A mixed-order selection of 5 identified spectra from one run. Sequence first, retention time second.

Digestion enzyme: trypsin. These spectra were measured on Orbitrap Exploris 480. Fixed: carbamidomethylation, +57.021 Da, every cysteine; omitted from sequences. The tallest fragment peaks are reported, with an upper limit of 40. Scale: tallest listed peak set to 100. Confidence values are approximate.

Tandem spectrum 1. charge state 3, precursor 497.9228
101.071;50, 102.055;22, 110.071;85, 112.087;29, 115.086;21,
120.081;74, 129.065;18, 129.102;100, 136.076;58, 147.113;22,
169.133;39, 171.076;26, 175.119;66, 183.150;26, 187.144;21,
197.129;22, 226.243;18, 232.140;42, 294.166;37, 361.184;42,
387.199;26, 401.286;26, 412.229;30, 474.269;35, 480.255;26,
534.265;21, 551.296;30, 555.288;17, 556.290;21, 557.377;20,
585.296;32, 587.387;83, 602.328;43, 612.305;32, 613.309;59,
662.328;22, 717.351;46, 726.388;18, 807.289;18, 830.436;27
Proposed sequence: KGSNFQLDQLQ[Deamidated]GR (prob. 0.99)
Peak labels: 120.08 (immonium F), 175.12 (y1), 101.07 (immonium Q), 717.35 (y6), 602.33 (y5), 361.18 (y3), 232.14 (y2), 474.27 (y4), 585.30 (y5-NH3), 112.09 (immonium R-NH3), 830.44 (y7), 387.20 (b4), 662.33 (b6), 534.27 (b5)
Elution time: 18.0 minutes

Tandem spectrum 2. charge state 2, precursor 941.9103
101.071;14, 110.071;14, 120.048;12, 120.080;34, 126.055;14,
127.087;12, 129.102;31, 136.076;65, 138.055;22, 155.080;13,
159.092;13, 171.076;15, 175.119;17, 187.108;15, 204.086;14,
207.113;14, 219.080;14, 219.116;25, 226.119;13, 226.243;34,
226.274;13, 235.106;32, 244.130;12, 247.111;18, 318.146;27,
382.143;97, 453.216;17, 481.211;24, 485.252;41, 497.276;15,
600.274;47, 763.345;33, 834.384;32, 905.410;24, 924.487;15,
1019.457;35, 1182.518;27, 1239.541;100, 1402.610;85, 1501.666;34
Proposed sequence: YAM[Oxidation]VYGYNAAYDRYF (prob. 0.99)
Peak labels: 1239.54 (y10), 382.14 (b3), 1402.61 (y11), 136.08 (immonium Y), 600.27 (y4), 485.25 (y3), 1019.46 (y8), 1501.67 (y12), 120.08 (immonium F), 763.35 (y5), 834.38 (y6), 235.11 (b2), 1182.52 (y9), 318.15 (b3-CH4SO), 219.12 (internal M[Oxidation]V-CO), 905.41 (y7), 481.21 (b4), 247.11 (internal M[Oxidation]V), 453.22 (y7 2+), 219.08 (internal AM[Oxidation]), 207.11 (a2)
Elution time: 27.6 minutes

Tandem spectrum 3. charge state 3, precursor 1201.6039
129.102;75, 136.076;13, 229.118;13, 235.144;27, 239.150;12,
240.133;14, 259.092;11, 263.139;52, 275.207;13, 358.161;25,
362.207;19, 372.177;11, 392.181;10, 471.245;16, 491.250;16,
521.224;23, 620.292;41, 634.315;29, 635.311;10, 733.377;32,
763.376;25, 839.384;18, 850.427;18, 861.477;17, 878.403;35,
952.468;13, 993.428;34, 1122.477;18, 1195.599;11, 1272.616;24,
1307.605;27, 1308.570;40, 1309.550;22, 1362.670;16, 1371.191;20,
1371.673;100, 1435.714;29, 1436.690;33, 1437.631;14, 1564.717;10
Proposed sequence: VYVEELKPTPEGDLEILLQKWEN[Deamidated]DECAQKK (prob. 0.95)
Peak labels: 1371.67 (y23 2+), 129.10 (y1-H2O), 263.14 (b2), 620.29 (b5), 878.40 (y7), 993.43 (y8), 733.38 (b6), 1435.71 (y24 2+), 235.14 (a2), 763.38 (y6), 358.16 (internal VEE), 1272.62 (y21 2+), 521.22 (internal YVEE), 362.21 (b3), 850.43 (b15 2+), 1122.48 (y9), 861.48 (b7), 491.25 (b4), 1362.67 (y23-H2O 2+), 471.25 (internal VEEL), 136.08 (immonium Y), 229.12 (internal VE), 275.21 (y2), 1195.60 (prec-H2O 3+), 372.18 (internal EEL), 259.09 (internal EE), 1564.72 (y12), 392.18 (internal YVE)
Elution time: 29.1 minutes

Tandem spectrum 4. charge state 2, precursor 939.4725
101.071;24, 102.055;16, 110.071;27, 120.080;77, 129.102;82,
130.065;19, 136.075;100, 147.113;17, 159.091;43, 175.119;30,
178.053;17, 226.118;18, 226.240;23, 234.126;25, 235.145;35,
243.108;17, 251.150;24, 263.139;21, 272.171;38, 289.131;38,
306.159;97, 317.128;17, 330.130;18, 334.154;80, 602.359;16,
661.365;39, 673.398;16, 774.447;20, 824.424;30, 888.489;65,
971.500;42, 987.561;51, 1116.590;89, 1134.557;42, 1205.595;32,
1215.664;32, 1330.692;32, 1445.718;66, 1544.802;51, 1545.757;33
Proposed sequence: WFVDDVEVNTATTKPR (prob. 0.99)
Peak labels: 306.16 (a2), 1116.59 (y10), 334.15 (b2), 120.08 (immonium F), 1445.72 (y13), 888.49 (y8), 987.56 (y9), 159.09 (immonium W), 272.17 (y2), 1215.66 (y11), 1330.69 (y12), 175.12 (y1), 774.45 (y7), 330.13 (internal VDD), 602.36 (y5), 102.06 (immonium E), 673.40 (y6)
Elution time: 28.2 minutes

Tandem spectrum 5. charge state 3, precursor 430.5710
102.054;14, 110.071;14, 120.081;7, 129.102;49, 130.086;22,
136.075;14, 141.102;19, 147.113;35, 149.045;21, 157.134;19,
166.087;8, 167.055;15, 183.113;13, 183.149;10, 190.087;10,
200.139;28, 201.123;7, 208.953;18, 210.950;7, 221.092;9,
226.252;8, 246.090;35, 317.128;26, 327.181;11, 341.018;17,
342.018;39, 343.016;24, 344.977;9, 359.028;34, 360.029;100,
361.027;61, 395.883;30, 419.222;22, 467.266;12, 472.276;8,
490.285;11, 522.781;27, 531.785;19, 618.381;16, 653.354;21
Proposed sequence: NLEN[Deamidated]TVKETIK (prob. 0.95)
Peak labels: 129.10 (y1-H2O), 147.11 (y1), 200.14 (a2), 522.78 (y9-H2O 2+), 130.09 (y1-NH3), 531.79 (y9 2+), 618.38 (y5), 102.05 (immonium E), 467.27 (y8 2+), 490.29 (y4), 472.28 (y4-H2O)
Elution time: 19.4 minutes